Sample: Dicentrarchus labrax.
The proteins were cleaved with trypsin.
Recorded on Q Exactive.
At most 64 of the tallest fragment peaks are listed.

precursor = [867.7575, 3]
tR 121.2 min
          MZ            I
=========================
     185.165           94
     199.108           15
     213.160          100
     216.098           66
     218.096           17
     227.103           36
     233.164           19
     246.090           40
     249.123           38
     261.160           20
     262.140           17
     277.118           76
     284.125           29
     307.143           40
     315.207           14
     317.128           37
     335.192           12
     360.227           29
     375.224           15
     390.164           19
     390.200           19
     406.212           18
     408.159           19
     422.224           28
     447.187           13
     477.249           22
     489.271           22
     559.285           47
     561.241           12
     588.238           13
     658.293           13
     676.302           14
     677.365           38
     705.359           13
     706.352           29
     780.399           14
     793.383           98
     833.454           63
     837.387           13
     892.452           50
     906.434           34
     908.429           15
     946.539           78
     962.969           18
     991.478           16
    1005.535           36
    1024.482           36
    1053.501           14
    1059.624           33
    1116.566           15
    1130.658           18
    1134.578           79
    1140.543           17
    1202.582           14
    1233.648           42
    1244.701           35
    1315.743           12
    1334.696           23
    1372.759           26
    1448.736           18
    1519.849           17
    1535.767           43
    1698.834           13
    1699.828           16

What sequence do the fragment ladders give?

The precursor's neutral mass is 2600.251 Da, given m/z 867.7575 and charge 3+.

Series: y; read from: C-terminus; start: water plus a proton (19.018):
y? 335.192: +316.174 = a stretch of undetermined residues
y? 422.224: +87.032 = S
y? 559.285: +137.061 = H
y? 706.352: +147.067 = F
y? 793.383: +87.031 = S
y? 892.452: +99.069 = V
y? 1005.535: +113.083 = L/I
y? 1134.578: +129.043 = E
y? 1233.648: +99.070 = V
y? 1334.696: +101.048 = T
y? 1448.736: +114.040 = N
y? 1535.767: +87.031 = S
y? 1698.834: +163.067 = Y
Interval from the last y ion to the full peptide (MH+): 902.42 = a stretch of undetermined residues

The b series is read from the N-terminus and starts from a proton (1.007):
b2 213.160: +212.153 = a gap that fits L/I + V (order open)
b3 360.227: +147.067 = F
b4 489.271: +129.044 = E

The complement of y 1698.834 lies 414.16 from b 489.271: a stretch of undetermined residues

The steps fix <gap 212.153>FE<gap 414.16>YSNTVELVSFHS<gap 316.174>, where a mass stands for residues that they leave open. Mass does not tell L from I, so L stands for either.

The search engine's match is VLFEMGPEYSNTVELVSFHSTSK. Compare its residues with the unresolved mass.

Gap 212.153 -> VL (212.152)
Gap 414.16 -> MGPE (414.157)
Gap 316.174 -> TSK (316.175)
Calculated mass 2600.247 Da; observed 2600.251 Da.

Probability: 0.99
Matched peaks:
185.165 → a2
199.108 → int(PE-CO)
213.160 → b2
216.098 → int(NT)
227.103 → int(PE)
233.164 → int(LF-CO)
249.123 → int(FE-CO)
261.160 → int(LF)
277.118 → int(FE)
284.125 → int(GPE)
335.192 → y3
360.227 → b3
390.164 → int(PEY)
390.200 → int(LFE)
408.159 → int(FEM)
422.224 → y4
447.187 → int(GPEY)
489.271 → b4
559.285 → y5
706.352 → y6
793.383 → y7
892.452 → y8
962.969 → y17++
991.478 → y18++
1005.535 → y9
1116.566 → y10-H2O
1134.578 → y10
1233.648 → y11
1334.696 → y12
1448.736 → y13
1535.767 → y14
1698.834 → y15
1699.828 → y15 13C